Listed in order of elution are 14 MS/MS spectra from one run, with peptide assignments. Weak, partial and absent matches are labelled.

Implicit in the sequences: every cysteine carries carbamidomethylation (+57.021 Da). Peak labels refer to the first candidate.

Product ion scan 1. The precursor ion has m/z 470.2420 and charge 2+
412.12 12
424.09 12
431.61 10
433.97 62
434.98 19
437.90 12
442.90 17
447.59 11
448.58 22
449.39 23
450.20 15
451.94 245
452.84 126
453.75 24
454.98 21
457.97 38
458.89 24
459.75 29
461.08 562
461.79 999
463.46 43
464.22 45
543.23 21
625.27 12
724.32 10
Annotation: none
Best match: no confident match

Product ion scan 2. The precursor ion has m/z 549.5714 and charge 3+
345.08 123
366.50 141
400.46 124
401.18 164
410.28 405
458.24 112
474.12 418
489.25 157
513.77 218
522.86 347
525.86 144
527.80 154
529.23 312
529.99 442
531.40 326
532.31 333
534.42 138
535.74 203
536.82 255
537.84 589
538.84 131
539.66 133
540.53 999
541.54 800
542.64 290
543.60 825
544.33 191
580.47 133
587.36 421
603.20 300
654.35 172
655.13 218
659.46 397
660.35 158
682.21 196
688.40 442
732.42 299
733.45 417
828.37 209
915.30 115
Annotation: 345.08 (y2 +CR(+10.01)), 474.12 (y3 +E), 603.20 (y4 +E), 410.28 (y6(2+) +SE), 828.37 (b7), 915.30 (b8 +S), 458.24 (b8(2+)), 522.86 (b9(2+) +E), 587.36 (b10(2+) +E), 513.77 (b9-H2O(2+)), 543.60 (prec-H2O(3+))
Best match: IIHEDGYSEEECR(+10.01) 0.80; none of these 0.20

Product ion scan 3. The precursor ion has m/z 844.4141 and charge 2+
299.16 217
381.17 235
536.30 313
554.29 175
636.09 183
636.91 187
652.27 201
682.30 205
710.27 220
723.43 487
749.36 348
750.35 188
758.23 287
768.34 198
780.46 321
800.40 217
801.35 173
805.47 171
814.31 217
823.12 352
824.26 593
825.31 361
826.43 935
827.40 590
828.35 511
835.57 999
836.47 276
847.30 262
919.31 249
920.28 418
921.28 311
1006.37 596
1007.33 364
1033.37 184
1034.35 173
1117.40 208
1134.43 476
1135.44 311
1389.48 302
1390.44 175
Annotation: 381.17 (y3 +PEK(+8.01)), 652.27 (y6 +PSS), 749.36 (y7 +P), 1006.37 (y9 +CP), 1134.43 (y10 +Q), 723.43 (y13(2+) +PTL), 780.46 (y15(2+) +GG), 554.29 (b7), 682.30 (b8 +Q), 1117.40 (y10-NH3), 536.30 (b7-H2O), 824.26 (b9-H2O), 814.31 (a9), 835.57 (prec-H2O(2+)), 750.35 (y7+i), 825.31 (b9-H2O+i), 1007.33 (y9+i), 1135.44 (y10+i)
Best match: AGGGPTLQCPPPSSPEK(+8.01) 0.90
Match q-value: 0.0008

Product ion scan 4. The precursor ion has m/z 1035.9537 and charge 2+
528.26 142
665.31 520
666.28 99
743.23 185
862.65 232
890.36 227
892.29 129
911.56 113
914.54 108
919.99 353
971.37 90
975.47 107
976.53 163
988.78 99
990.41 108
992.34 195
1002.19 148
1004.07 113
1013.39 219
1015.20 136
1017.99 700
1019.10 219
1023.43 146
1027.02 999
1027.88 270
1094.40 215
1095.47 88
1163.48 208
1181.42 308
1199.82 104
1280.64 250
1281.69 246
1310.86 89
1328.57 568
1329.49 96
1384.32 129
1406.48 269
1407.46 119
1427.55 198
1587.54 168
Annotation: 528.26 (y4), 665.31 (y5 +H), 1023.43 (y8 +NED), 1094.40 (y9 +A), 1181.42 (y10 +S), 1328.57 (y11 +F), 1427.55 (y12 +V), 1587.54 (y13 +C), 919.99 (y15(2+) +NH), 743.23 (b6), 890.36 (b7 +F), 1406.48 (b12), 892.29 (y7-NH3), 1163.48 (y10-H2O), 1027.02 (prec-H2O(2+)), 666.28 (y5+i), 1095.47 (y9+i), 1329.49 (y11+i), 1407.46 (b12+i)
Best match: MTNHCVFSANEDHETIR(+10.01) 0.99
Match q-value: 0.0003

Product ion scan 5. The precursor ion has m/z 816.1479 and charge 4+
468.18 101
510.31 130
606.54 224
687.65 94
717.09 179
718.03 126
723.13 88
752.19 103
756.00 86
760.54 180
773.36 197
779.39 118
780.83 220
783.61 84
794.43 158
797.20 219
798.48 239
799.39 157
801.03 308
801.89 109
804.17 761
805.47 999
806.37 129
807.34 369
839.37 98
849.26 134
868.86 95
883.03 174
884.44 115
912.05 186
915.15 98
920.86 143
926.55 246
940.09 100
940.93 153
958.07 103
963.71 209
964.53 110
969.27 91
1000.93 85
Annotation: 760.54 (y14(2+)), 717.09 (y13(2+) or b6)
Best match: (+43.01)-SLENETLNKEEDCHSPTSKPPKPDQPLK 0.25; none of these 0.75

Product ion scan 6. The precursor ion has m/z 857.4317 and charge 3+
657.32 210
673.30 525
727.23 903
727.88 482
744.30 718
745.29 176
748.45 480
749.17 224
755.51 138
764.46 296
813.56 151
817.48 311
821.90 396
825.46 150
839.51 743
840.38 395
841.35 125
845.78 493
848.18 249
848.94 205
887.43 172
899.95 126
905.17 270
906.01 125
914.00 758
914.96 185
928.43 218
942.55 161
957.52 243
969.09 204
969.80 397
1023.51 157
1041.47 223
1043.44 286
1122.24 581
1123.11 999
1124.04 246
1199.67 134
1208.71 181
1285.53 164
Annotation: 657.32 (y6), 744.30 (y7 +S), 928.43 (y9 +AL), 1043.44 (y10 +D), 825.46 (b7), 764.46 (b14(2+)), 821.90 (b15(2+) +D), 914.00 (b17(2+) +AL), 957.52 (b18(2+) +S), 1208.71 (b23(2+)), 755.51 (b14-H2O(2+)), 1199.67 (b23-H2O(2+)), 1285.53 (y12 or b12), 745.29 (y7+i)
Best match: VLFR(+10.01)PSDTANSSNQDALSSNTSLK(+8.01) 0.90
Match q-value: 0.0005

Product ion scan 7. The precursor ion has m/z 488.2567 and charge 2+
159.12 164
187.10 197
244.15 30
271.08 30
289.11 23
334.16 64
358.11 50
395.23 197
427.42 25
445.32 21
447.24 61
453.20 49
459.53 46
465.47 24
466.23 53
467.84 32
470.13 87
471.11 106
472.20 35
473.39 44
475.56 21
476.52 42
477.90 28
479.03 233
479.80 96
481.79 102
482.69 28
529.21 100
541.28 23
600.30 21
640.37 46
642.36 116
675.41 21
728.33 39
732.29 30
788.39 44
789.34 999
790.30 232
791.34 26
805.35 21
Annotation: 529.21 (y4), 642.36 (y5 +L), 789.34 (y6 +F), 395.23 (y6(2+)), 187.10 (b2 +SV), 334.16 (b3 +F), 447.24 (b4 +L), 159.12 (a2), 479.03 (prec-H2O(2+)), 790.30 (y6+i)
Best match: SVFLDQMK(+8.01) 0.60; none of these 0.40

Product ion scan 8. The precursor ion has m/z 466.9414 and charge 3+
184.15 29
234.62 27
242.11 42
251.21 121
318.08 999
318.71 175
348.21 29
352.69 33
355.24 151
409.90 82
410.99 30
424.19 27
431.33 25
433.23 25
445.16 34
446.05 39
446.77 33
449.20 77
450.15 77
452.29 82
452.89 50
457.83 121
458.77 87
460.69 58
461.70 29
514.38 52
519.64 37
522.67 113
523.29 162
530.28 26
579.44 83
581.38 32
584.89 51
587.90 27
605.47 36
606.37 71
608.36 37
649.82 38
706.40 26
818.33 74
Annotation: 242.11 (y2 +GR(+10.01)), 355.24 (y3 +I), 581.38 (y5 +IL), 348.21 (y6(2+) +N), 352.69 (b7(2+)), 818.33 (b8 +N), 523.29 (b10(2+) +IL), 579.44 (b11(2+) +I), 409.90 (b8(2+) or y11(3+))
Best match: DGHPVVVNILIGR(+10.01) 0.99
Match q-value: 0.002

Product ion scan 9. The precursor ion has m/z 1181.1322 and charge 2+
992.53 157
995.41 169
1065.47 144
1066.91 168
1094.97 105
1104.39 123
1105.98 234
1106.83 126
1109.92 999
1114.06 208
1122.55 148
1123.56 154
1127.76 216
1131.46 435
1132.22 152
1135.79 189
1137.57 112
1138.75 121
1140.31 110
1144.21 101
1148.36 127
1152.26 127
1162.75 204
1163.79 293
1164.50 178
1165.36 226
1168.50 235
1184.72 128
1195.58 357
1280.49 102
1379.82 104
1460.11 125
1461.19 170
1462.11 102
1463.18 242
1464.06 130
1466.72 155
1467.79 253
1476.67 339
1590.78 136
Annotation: 995.41 (y8), 1195.58 (y10 +SI), 1379.82 (y12 +AI), 1476.67 (y13 +P), 1590.78 (y14 +N), 1131.46 (y20(2+)), 1467.79 (b14)
Best match: VELSDVQNPAISITENVLHFK(+8.01) 0.90
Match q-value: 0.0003

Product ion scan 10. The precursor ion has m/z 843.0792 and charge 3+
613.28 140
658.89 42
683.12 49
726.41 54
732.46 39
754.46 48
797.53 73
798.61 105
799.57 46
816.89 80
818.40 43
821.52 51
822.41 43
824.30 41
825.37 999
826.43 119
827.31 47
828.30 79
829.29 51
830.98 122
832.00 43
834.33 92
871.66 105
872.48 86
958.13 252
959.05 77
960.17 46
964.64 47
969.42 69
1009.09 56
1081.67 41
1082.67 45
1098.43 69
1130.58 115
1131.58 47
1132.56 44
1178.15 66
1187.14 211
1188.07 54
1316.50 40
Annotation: 613.28 (y5), 726.41 (y6 +I), 969.42 (y8 +DQ), 1098.43 (y9 +E), 1316.50 (b12), 658.89 (b12(2+)), 958.13 (b17(2+)), 1130.58 (b20(2+) +CQG), 1187.14 (b21(2+) +L)
Best match: WNTDNTLGTEIAIEDQICQGLK(+8.01) 0.90
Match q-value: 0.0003

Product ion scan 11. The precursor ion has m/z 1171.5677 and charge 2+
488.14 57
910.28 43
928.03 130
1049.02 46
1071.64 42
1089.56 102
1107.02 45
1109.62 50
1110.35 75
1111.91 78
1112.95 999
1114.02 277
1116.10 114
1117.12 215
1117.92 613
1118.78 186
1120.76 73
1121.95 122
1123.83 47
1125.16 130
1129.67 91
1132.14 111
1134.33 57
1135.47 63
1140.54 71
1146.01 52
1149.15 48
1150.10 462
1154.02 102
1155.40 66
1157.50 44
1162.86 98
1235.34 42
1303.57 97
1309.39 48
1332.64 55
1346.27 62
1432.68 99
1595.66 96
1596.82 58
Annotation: 1089.56 (y9), 1303.57 (y11 +TL), 1432.68 (y12 +E), 1595.66 (y13 +Y), 928.03 (y15(2+) +MQ), 1049.02 (y17(2+) +LE), 488.14 (b4), 910.28 (b7 +MQY), 1140.54 (b9 +ET), 1071.64 (y9-H2O), 1235.34 (b10-H2O), 1596.82 (y13+i)
Best match: (+43.01)-SDLEMQYETLQEELMALKK 0.35; none of these 0.65

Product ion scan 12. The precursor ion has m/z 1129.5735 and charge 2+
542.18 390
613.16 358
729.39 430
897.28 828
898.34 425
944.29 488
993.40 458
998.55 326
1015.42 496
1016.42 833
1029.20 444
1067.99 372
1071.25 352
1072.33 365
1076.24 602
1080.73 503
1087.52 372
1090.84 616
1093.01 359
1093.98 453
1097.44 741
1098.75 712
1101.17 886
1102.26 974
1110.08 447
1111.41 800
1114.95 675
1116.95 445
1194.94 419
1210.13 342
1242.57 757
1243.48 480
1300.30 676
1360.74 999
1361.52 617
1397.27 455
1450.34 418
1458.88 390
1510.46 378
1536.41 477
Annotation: 729.39 (y6), 1015.42 (y9 +NTA), 1360.74 (y12 +MDV), 1029.20 (b11)
Best match: (+43.01)-AEEGIAAGGVMDVNTALQEVLK 0.35; none of these 0.65

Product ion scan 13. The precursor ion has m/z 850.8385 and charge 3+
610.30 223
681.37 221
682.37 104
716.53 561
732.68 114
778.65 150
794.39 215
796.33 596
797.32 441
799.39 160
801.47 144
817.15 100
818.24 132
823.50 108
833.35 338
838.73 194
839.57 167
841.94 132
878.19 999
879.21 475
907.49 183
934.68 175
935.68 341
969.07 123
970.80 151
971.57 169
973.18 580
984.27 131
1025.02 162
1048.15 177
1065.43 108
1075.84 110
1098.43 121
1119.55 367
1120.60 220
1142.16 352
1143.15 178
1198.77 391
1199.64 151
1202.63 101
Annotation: 610.30 (y5), 681.37 (y6 +A), 794.39 (y7 +I), 907.49 (y8 +I), 716.53 (y14(2+)), 878.19 (y17(2+) +PLI), 934.68 (y18(2+) +I), 984.27 (y19(2+) +V), 1048.15 (y20(2+) +Q), 796.33 (b8), 1119.55 (b11 +PLI), 935.68 (b19(2+)), 1142.16 (b23(2+)), 1198.77 (b24(2+) +I), 682.37 (y6+i), 1120.60 (b11+i)
Best match: GIEGVQVIPLIPGAGEIIIADNIIK(+8.01) 0.90
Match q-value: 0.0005

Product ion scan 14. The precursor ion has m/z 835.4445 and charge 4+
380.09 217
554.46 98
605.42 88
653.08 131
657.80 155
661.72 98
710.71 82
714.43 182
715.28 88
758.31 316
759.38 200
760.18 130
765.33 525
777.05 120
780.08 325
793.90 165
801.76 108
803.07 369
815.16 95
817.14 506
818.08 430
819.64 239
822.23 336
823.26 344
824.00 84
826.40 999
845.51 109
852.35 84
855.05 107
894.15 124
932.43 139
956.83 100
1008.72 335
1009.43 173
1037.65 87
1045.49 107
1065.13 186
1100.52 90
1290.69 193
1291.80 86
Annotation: 758.31 (y6), 845.51 (y7 +S), 817.14 (b9), 1100.52 (b11 +WP), 657.80 (b13(2+) +TL), 823.26 (b16(2+) +AFL), 1290.69 (b25(2+)), 759.38 (y6+i)
Best match: GAGRSALGFWPTLAFLLCSFPAATSPCKILK picked at isotope +1 0.80; none of these 0.20

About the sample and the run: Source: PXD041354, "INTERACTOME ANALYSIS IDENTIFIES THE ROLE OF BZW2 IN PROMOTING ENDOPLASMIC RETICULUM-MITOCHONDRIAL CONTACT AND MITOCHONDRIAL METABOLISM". Organism(s): Homo sapiens. The study maps the interactome of BZW2, a little-studied cancer-promoting protein, using SILAC-labelled anti-FLAG pull-downs from HEK293 cells expressing Flag-tagged versus tag-free BZW2. Two forward and two label-swapped reverse experiments were run, and each run mixes tagged and control pull-downs, so enrichment is read from heavy/light ratios within runs. Conditions of this sample: strain: HEK293; material: cells; genotype: stable BZW2 expression; extract: anti-FLAG immunoprecipitation. Protease used: trypsin. The measurements used Orbitrap Fusion as the mass spectrometer and CID for fragmentation. Fragment m/z values are accurate only to about 0.5.